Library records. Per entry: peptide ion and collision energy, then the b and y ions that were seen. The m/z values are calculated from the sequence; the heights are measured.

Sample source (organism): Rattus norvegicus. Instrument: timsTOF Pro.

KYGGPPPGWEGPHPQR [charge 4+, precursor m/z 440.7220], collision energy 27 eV
(349.187 75) (b3)
(400.230 51) (y3)
(406.208 100) (b4)
(580.783 60) (y10++)
(691.363 33) (y6)
(820.406 60) (y7)

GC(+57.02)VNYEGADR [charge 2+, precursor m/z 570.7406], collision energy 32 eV
(290.146 20) (y2)
(317.128 17) (b3)
(418.204 45) (y4)
(431.171 21) (b4)
(547.247 65) (y5)
(594.234 22) (b5)
(710.310 51) (y6)
(723.277 16) (b6)
(824.353 100) (y7)
(923.422 46) (y8)

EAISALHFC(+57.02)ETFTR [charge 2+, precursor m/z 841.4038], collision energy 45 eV
(314.171 83) (b3)
(472.240 12) (b5)
(524.283 62) (y4)
(585.324 87) (b6)
(653.325 38) (y5)
(722.383 100) (b7)
(813.356 42) (y6)
(960.424 55) (y7)
(1097.483 58) (y8)

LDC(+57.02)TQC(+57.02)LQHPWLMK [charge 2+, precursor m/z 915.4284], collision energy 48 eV
(278.153 35) (y2)
(389.149 51) (b3)
(618.255 20) (b5)
(674.369 100) (y5)
(778.286 36) (b6)
(811.428 15) (y6)
(1019.428 17) (b8)
(1052.571 5) (y8)
(1156.487 34) (b9)
(1340.660 6) (y10)
(1441.708 44) (y11)

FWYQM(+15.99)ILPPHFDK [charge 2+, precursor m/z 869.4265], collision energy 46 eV
(334.155 77) (b2)
(409.208 56) (y3)
(546.267 96) (y4)
(625.277 48) (b4)
(643.320 48) (y5)
(740.373 100) (y6)
(772.312 21) (b5)
(853.457 40) (y7)
(885.396 78) (b6)
(966.541 74) (y8)
(998.480 54) (b7)
(1113.576 26) (y9)
(1404.698 21) (y11)

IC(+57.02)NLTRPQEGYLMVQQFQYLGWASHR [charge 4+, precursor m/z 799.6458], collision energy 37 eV
(274.122 35) (b2)
(388.165 11) (b3)
(399.210 52) (y3)
(413.720 85) (y7++)
(470.247 43) (y4)
(656.326 44) (y5)
(666.822 74) (b11++)
(696.844 85) (y11++)
(713.348 46) (y6)
(758.398 34) (b6)
(760.873 11) (y12++)
(810.408 63) (y13++)
(826.432 50) (y7)
(838.418 26) (b14++)
(875.928 58) (y14++)
(902.448 9) (b15++)
(932.470 37) (y15++)
(966.477 100) (b16++)
(989.495 8) (y8)
(1264.622 44) (y10)
(1576.761 8) (b13)

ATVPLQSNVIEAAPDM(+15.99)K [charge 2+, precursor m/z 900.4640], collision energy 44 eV
(272.160 34) (b3)
(369.213 27) (b4)
(482.297 44) (b5)
(577.265 100) (y5)
(610.356 22) (b6)
(648.302 40) (y6)
(697.388 22) (b7)
(777.345 33) (y7)
(811.431 19) (b8)
(890.429 32) (y8)
(910.499 5) (b9)
(989.497 26) (y9)
(1023.583 13) (b10)
(1103.540 27) (y10)
(1152.626 27) (b11)
(1190.572 34) (y11)
(1223.663 18) (b12)
(1318.631 34) (y12)
(1431.715 11) (y13)
(1528.768 21) (y14)

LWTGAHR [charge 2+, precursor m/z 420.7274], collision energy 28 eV
(300.171 14) (b2)
(312.178 9) (y2)
(383.215 7) (y3)
(401.218 14) (b3)
(440.236 65) (y4)
(541.284 100) (y5)
(727.363 64) (y6)

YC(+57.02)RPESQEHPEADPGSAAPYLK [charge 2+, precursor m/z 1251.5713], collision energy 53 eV
(520.313 100) (y4)
(903.493 60) (y9)
(1089.557 67) (y11)
(1187.490 36) (b9)
(1218.600 67) (y12)